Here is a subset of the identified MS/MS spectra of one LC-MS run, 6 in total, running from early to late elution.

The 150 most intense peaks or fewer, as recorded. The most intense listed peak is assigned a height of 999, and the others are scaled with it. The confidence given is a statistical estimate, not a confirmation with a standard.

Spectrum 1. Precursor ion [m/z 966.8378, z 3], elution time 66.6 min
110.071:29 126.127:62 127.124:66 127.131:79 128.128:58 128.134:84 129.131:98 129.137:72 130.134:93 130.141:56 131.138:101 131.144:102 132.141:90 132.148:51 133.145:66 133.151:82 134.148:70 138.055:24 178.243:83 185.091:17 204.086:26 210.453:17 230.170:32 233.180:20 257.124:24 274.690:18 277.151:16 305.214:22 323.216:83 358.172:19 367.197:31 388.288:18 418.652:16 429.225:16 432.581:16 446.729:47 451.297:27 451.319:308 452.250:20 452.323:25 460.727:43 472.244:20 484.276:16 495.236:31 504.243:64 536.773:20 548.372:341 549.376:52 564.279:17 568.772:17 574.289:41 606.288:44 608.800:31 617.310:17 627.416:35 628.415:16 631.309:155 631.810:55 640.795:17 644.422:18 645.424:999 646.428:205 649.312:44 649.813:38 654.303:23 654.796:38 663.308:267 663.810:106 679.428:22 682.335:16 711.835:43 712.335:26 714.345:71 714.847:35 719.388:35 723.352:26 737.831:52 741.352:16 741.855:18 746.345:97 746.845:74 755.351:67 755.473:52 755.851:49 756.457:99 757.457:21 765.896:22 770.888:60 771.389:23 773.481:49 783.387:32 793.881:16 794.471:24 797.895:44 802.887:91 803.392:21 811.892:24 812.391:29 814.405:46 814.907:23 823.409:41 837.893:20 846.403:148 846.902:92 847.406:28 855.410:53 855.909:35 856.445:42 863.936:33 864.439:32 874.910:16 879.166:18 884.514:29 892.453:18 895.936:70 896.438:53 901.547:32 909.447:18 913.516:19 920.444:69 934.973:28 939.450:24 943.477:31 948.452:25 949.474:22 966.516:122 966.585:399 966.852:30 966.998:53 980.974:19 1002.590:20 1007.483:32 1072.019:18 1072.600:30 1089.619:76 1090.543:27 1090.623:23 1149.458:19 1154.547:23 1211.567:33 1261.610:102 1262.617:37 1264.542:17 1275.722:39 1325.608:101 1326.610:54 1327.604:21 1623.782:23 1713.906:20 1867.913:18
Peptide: (+304.21)-M(+15.99)ETTHSFGNPSISVSTQQPPK(+304.21) via the M+1 peak
Match confidence: very strong, 99%
Intensity explained: 73% | Bond coverage: 19 of 20 | From protein: Lipoma-preferred partner (LPP, Q93052)
Identified fragments:
immonium H	110.071
tag reporter	126.127
tag reporter	127.124
tag reporter	127.131
tag reporter	128.128
tag reporter	128.134
tag reporter	129.131
tag reporter	129.137
tag reporter	130.134
tag reporter	130.141
tag reporter	131.138
tag reporter	131.144
tag reporter	132.141
tag reporter	132.148
tag reporter	133.145
tag reporter	133.151
tag reporter	134.148
internal-PS	185.091
internal-QQ	257.124
y2^2	274.690
whole tag	305.214
y3^2	323.216
internal-TQQ	358.172
y1	451.319
b1	452.250
y1 13C	452.323
b5^2	460.727
internal-PSISV	484.276
b6-H2O^2	495.236
b6^2	504.243
y2	548.372
y2 13C	549.376
b7-H2O^2	568.772
b8^2	606.288
y3-H2O	627.416
y3-H2O 13C	628.415
y3	645.424
y3 13C	646.428
b9-H2O^2	654.303
b9-NH3^2	654.796
b9^2	663.308
b9^2 13C	663.810
b3	682.335
b10^2	711.835
b10^2 13C	712.335
b4-CH4SO	719.388
b11-H2O^2	746.345
b11-H2O^2 13C	746.845
b11^2	755.351
y4-H2O	755.473
b11^2 13C	755.851
y4-NH3	756.457
y4-NH3 13C	757.457
y4	773.481
b4	783.387
b12-H2O^2	802.887
b12-H2O^2 13C	803.392
b12^2	811.892
b12^2 13C	812.391
b13-H2O^2	846.403
b13-H2O^2 13C	846.902
b13-H2O^2 13C2	847.406
b13^2	855.410
b13^2 13C	855.909
b5-CH4SO	856.445
y5-NH3	884.514
a5	892.453
b14-H2O^2	895.936
b14-H2O^2 13C	896.438
y5	901.547
b5	920.444
b15-H2O^2	939.450
b6-CH4SO	943.477
b15^2	948.452
y6	1002.590
b6	1007.483
y7-NH3	1072.600
y7	1089.619
b7-CH4SO	1090.543
y7 13C	1090.623
b7	1154.547
b8	1211.567
b9-CH4SO	1261.610
b9-CH4SO 13C	1262.617
y9	1275.722
b9	1325.608
b9 13C	1326.610
b9 13C2	1327.604

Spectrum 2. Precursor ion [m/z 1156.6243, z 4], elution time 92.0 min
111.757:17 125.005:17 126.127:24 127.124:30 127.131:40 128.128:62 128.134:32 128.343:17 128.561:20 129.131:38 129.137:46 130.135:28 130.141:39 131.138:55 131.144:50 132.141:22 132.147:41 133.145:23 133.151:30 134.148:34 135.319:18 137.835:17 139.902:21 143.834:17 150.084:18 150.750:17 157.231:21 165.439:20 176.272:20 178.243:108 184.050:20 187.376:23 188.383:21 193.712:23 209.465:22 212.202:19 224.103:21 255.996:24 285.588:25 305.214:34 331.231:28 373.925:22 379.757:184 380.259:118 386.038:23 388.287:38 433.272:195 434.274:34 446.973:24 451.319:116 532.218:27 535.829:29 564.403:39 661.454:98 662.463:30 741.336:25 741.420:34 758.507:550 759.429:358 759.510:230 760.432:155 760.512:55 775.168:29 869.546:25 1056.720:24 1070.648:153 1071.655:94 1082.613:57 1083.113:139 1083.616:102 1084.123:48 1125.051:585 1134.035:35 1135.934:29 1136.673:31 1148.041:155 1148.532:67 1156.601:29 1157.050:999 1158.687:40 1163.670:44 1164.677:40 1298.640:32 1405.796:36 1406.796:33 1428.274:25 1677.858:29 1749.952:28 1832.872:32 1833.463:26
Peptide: (+304.21)-QPTQPPPLPAAEAEK(+304.21)PESSVSSATGDGNLSPSQPPLK(+304.21) via the M+1 peak
Match confidence: strong, 85%
Intensity explained: 55% | Bond coverage: 9 of 36 | From protein: Zinc finger E-box-binding homeobox 1 (ZEB1, P37275)
Identified fragments:
tag reporter	126.127
tag reporter	127.124
tag reporter	127.131
tag reporter	128.128
tag reporter	128.134
tag reporter	129.131
tag reporter	129.137
tag reporter	130.135
tag reporter	130.141
tag reporter	131.138
tag reporter	131.144
tag reporter	132.141
tag reporter	132.147
tag reporter	133.145
tag reporter	133.151
tag reporter	134.148
whole tag	305.214
y3^2	331.231
y4^2	379.757
y4^2 13C	380.259
b1	433.272
b1 13C	434.274
y1	451.319
y7^2	535.829
y2	564.403
y3	661.454
y3 13C	662.463
b4-H2O	741.420
y4	758.507
b4	759.429
y4 13C	759.510
b4 13C	760.432
y4 13C2	760.512
y5-NH3	869.546
y7	1070.648
y7 13C	1071.655
b15^2	1082.613
b15^2 13C	1083.113
b15^2 13C2	1083.616
b15^2 13C3	1084.123
b8	1163.670
b8 13C	1164.677

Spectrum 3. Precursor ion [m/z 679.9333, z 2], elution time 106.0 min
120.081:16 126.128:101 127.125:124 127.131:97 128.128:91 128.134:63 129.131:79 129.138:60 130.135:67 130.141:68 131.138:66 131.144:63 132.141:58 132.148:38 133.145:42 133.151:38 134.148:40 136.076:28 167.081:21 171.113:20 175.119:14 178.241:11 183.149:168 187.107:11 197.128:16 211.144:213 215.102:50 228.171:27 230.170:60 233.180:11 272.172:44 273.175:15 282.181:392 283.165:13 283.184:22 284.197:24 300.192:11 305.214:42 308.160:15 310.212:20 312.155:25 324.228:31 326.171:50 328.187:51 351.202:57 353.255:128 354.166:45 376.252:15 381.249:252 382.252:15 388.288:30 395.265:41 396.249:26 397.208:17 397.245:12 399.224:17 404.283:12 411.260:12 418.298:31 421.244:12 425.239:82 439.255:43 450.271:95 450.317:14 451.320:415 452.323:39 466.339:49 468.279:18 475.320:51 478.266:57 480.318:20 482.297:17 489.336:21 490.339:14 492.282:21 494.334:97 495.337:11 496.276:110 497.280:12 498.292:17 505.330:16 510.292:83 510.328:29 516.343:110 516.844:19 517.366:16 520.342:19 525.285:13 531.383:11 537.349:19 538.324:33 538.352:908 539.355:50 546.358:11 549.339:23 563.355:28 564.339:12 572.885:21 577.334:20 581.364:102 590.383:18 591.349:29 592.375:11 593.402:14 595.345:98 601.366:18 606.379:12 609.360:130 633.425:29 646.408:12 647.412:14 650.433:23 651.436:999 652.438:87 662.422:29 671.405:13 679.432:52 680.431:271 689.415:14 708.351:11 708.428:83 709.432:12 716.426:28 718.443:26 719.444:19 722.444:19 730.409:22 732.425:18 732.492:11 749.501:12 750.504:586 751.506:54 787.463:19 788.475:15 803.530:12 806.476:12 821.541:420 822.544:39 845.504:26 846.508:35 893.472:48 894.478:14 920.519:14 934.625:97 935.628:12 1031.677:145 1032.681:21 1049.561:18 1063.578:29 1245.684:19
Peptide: VDLPLAVLSK(+304.21)
Match confidence: very strong, 99%
Intensity explained: 77% | Bond coverage: 8 of 9 | From protein: dCTP pyrophosphatase 1 (DCTPP1, Q9H773)
Identified fragments:
tag reporter	126.128
tag reporter	127.125
tag reporter	127.131
tag reporter	128.128
tag reporter	128.134
tag reporter	129.131
tag reporter	129.138
tag reporter	130.135
tag reporter	130.141
tag reporter	131.138
tag reporter	131.144
tag reporter	132.141
tag reporter	132.148
tag reporter	133.145
tag reporter	133.151
tag reporter	134.148
internal-AV	171.113
internal-LP-CO	183.149
a2	187.107
internal-LP	211.144
b2	215.102
internal-PLA	282.181
internal-PLA 13C	283.184
internal-LAV	284.197
a3	300.192
whole tag	305.214
internal-LPL	324.228
internal-DLP	326.171
b3	328.187
internal-PLAV	381.249
internal-PLAV 13C	382.252
internal-LPLA	395.265
a4	397.245
b4	425.239
internal-DLPL	439.255
y1	451.320
y1 13C	452.323
internal-PLAVL	494.334
internal-PLAVL 13C	495.337
a5	510.328
y7^2	516.343
y7^2 13C	516.844
y2-H2O	520.342
b5	538.324
y2	538.352
y2 13C	539.355
y8^2	572.885
a6	581.364
b6-H2O	591.349
b6	609.360
y3-H2O	633.425
y3	651.436
y3 13C	652.438
a7	680.431
b7	708.428
b7 13C	709.432
y4-H2O	732.492
y4	750.504
y4 13C	751.506
y5-H2O	803.530
y5	821.541
y5 13C	822.544
y6	934.625
y6 13C	935.628
y7	1031.677
y7 13C	1032.681

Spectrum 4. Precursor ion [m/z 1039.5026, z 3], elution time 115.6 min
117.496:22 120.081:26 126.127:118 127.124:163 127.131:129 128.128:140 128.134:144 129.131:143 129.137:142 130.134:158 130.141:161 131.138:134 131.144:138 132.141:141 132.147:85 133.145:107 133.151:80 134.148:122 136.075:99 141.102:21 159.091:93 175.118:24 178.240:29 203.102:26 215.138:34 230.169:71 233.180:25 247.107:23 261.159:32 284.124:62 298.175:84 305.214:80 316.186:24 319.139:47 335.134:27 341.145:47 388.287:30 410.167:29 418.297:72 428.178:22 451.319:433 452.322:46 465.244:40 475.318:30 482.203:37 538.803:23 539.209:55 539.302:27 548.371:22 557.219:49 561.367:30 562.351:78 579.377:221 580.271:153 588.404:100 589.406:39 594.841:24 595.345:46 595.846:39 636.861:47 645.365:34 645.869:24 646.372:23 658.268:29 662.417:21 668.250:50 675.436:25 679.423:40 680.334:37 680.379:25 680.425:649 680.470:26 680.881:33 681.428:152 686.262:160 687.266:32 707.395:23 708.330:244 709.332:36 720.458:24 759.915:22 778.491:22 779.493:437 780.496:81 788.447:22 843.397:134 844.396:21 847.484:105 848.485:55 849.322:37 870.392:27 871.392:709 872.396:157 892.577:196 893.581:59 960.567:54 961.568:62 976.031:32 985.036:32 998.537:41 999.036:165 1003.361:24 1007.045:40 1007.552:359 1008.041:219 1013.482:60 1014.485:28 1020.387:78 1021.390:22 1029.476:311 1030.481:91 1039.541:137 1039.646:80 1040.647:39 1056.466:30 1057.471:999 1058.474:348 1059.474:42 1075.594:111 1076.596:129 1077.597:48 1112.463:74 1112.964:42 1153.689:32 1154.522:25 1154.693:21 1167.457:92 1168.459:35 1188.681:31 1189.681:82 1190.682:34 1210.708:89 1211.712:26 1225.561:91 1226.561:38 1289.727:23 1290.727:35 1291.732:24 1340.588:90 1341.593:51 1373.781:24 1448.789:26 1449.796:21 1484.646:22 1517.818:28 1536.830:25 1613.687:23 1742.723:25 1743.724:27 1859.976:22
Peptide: (+304.21)-C(+57.02)DQYWPADGSEEYGNFLVTQK(+304.21) via the M+1 peak
Match confidence: very strong, 99%
Intensity explained: 68% | Bond coverage: 18 of 20 | From protein: Receptor-type tyrosine-protein phosphatase zeta (PTPRZ1, P23471)
Identified fragments:
immonium F	120.081
tag reporter	126.127
tag reporter	127.124
tag reporter	127.131
tag reporter	128.128
tag reporter	128.134
tag reporter	129.131
tag reporter	129.137
tag reporter	130.134
tag reporter	130.141
tag reporter	131.138
tag reporter	131.144
tag reporter	132.141
tag reporter	132.147
tag reporter	133.145
tag reporter	133.151
tag reporter	134.148
immonium Y	136.075
immonium W	159.091
internal-FL	261.159
internal-PAD	284.124
whole tag	305.214
internal-GNF	319.139
internal-YGN	335.134
internal-PADG	341.145
internal-PADGS	428.178
y1	451.319
y1 13C	452.322
b1	465.244
internal-YGNF	482.203
internal-PADGSE	557.219
y2-H2O	561.367
y2-NH3	562.351
y2	579.377
b2	580.271
y3-H2O	662.417
a3	680.334
y3	680.425
y3 13C	681.428
b3	708.330
b3 13C	709.332
y4	779.493
y4 13C	780.496
a4	843.397
a4 13C	844.396
b4	871.392
b4 13C	872.396
y5	892.577
y5 13C	893.581
a5	1029.476
a5 13C	1030.481
b5	1057.471
b5 13C	1058.474
b5 13C2	1059.474
y7	1153.689
b6	1154.522
y7 13C	1154.693
y8	1210.708
y8 13C	1211.712
b7	1225.561
b7 13C	1226.561
b8	1340.588
b8 13C	1341.593
y9	1373.781
b10	1484.646
b11	1613.687
b12	1742.723
b12 13C	1743.724

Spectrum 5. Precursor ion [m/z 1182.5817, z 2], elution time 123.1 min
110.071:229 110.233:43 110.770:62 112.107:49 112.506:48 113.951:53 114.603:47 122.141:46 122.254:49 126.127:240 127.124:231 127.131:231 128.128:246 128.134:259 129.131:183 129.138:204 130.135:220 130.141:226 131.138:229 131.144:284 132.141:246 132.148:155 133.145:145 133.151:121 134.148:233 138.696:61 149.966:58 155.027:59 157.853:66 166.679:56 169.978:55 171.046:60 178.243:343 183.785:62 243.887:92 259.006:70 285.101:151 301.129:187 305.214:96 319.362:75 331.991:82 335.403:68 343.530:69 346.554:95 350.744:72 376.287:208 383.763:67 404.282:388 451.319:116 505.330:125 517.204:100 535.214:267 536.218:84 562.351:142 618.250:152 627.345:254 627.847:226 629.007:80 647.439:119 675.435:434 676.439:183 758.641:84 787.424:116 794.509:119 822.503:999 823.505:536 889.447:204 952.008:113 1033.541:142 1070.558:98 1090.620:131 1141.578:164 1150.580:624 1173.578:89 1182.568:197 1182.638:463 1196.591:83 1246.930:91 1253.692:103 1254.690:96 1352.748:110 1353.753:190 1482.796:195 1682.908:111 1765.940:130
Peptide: (+304.21)-VTGLFPGNYVESIM(+15.99)HYTD via the M+1 peak
Match confidence: very strong, 99%
Intensity explained: 59% | Bond coverage: 9 of 17 | From protein: Abl interactor 1 (ABI1, Q8IZP0)
Identified fragments:
immonium H	110.071
tag reporter	126.127
tag reporter	127.124
tag reporter	127.131
tag reporter	128.128
tag reporter	128.134
tag reporter	129.131
tag reporter	129.138
tag reporter	130.135
tag reporter	130.141
tag reporter	131.138
tag reporter	131.144
tag reporter	132.141
tag reporter	132.148
tag reporter	133.145
tag reporter	133.151
tag reporter	134.148
whole tag	305.214
a1	376.287
b1	404.282
b2	505.330
y4-H2O	517.204
y4	535.214
y4 13C	536.218
b3	562.351
y5-CH4SO	618.250
a4	647.439
b4	675.435
b4 13C	676.439
a5	794.509
b5	822.503
b5 13C	823.505
b8	1090.620
b9	1253.692
b9 13C	1254.690
b10	1352.748
b10 13C	1353.753

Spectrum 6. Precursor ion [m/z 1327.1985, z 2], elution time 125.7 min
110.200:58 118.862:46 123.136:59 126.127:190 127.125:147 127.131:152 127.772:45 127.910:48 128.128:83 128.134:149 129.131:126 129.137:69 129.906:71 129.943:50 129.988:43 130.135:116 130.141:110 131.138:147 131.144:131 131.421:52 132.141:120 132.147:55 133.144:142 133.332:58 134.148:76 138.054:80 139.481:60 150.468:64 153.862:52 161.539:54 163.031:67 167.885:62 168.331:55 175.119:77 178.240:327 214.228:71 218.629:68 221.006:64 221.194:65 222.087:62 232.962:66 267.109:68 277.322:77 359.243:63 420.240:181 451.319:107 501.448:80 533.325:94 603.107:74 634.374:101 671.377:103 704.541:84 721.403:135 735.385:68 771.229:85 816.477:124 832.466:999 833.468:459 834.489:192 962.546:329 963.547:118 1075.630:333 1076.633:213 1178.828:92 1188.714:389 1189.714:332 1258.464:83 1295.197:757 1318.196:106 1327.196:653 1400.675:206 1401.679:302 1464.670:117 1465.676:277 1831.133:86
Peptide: (+304.21)-DLTSIQLLPSGEM(+15.99)DPNFISVR via the M+1 peak
Match confidence: very strong, 98%
Intensity explained: 61% | Bond coverage: 10 of 20 | From protein: Rab3 GTPase-activating protein non-catalytic subunit (RAB3GAP2, Q9H2M9)
Identified fragments:
tag reporter	126.127
tag reporter	127.125
tag reporter	127.131
tag reporter	128.128
tag reporter	128.134
tag reporter	129.131
tag reporter	129.137
tag reporter	130.135
tag reporter	130.141
tag reporter	131.138
tag reporter	131.144
tag reporter	132.141
tag reporter	132.147
tag reporter	133.144
tag reporter	134.148
y1	175.119
b1	420.240
b2	533.325
b3	634.374
b4	721.403
b5-H2O	816.477
y7	832.466
y7 13C	833.468
b5	834.489
b6	962.546
b6 13C	963.547
b7	1075.630
b7 13C	1076.633
b8	1188.714
b8 13C	1189.714
y13-CH4SO	1400.675
y13-CH4SO 13C	1401.679
y13	1464.670
y13 13C	1465.676

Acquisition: Sample source (organism): Homo sapiens. Experimental condition: strain: GSC456; material: glioblastoma stem cells; health: glioblastoma; fraction: 04. Enzyme: trypsin. Fragment spectra were generated by HCD and measured on Orbitrap Fusion Lumos.